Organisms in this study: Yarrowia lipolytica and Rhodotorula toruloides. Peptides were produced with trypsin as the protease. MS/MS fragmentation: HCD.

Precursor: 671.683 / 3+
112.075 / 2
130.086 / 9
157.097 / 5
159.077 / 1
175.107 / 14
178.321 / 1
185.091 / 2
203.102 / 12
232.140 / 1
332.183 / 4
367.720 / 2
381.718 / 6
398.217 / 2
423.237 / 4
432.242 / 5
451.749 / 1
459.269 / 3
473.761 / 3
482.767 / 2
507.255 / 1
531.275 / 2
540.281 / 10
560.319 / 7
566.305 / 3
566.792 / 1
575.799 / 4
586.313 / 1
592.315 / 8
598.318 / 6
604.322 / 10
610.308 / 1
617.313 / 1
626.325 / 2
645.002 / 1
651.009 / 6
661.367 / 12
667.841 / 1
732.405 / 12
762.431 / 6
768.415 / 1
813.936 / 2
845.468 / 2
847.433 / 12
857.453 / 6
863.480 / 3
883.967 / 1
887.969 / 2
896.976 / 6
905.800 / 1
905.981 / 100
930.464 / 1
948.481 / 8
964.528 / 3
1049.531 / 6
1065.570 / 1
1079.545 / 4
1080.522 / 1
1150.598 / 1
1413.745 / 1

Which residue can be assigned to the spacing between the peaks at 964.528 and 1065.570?
A difference of 101.042 is observed; it matches threonine (T), residue mass 101.048.

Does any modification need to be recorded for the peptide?
None.

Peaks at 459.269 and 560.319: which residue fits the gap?
The spacing comes out at 101.050. That corresponds to threonine (T), residue mass 101.048.

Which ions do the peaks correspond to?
{"y2 +GR": 232.140, "y4 +NL": 459.269, "y5 +T": 560.319, "y6 +T": 661.367, "y7 +A": 732.405, "y8 +D": 847.433, "y9 +T": 948.481, "y10 +T": 1049.531, "y14": 1413.745, "y16²⁺ +GR": 813.936, "y17²⁺ +S": 857.453, "y18²⁺ +P": 905.981, "y18³⁺": 604.322, "b2 +TT": 203.102, "b10": 964.528, "b10²⁺": 482.767, "b11 +T": 1065.570, "y9-H2O": 930.464, "y18-H2O²⁺": 896.976, "b2-H2O": 185.091, "b10-H2O²⁺": 473.761, "b14-H2O²⁺": 667.841, "a2": 175.107, "int(PSGR)": 398.217, "int(PSGRPA)": 566.305}

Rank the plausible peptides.
TTPSGRPAPVTTDATTNLGR
Estimated confidence: 0.99